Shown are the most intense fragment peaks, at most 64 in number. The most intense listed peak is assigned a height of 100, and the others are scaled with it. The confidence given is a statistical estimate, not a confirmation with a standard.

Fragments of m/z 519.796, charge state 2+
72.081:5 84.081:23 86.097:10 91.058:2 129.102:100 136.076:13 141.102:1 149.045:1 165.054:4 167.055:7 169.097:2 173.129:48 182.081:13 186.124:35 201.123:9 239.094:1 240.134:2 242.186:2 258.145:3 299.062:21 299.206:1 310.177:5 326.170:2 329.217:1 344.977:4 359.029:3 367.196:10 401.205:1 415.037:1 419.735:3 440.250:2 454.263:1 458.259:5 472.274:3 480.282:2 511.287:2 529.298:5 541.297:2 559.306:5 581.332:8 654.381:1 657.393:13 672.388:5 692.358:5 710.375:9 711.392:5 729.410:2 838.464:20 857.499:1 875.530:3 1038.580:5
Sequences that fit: {"SLKETIGKY": "99%"}
PTMs: none
Formula: C47H79N11O15
Monoisotopic mass: 1037.5757 Da
Backbone bonds with an ion: 7 of 8
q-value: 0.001
Taxon: Homo sapiens
Precursor neutral mass: 1037.577 Da
Order not shown by the fragments: S1-L2
Assignments:
  173.129 a(2)
  186.124 int(GK)
  84.081 immonium K-NH3
  838.464 y(7)
  182.081 y(1)
  136.076 immonium Y
  367.196 y(3)
  86.097 immonium L/I
  201.123 b(2)
  710.375 y(6)
  581.332 y(5)
  310.177 y(2)
  458.259 b(4)
  711.392 b(7)-H2O
  1038.580 precursor
  692.358 y(6)-H2O
  672.388 b(6)
  559.306 b(5)
  472.274 int(LKET)
  419.735 y(7)++
  258.145 int(KE)
  240.134 int(KE-H2O)
  480.282 y(4)
  729.410 b(7)
  242.186 int(LK)
  511.287 precursor-NH3++
  440.250 b(4)-H2O
  541.297 b(5)-H2O
  654.381 b(6)-H2O
  329.217 b(3)
  857.499 b(8)
  299.206 int(IGK)

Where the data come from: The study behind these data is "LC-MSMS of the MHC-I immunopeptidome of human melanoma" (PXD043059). Sample species: Homo sapiens. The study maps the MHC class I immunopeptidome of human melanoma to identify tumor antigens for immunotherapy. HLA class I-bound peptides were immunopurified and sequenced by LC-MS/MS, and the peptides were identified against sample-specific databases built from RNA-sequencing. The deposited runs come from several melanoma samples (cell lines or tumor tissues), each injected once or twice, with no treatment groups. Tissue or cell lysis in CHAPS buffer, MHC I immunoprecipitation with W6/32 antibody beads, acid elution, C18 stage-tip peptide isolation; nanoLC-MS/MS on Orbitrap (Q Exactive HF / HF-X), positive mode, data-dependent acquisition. Conditions of this sample: extract: MHC class I immunoprecipitated peptides. Take into account that no protease digestion was applied to these peptides.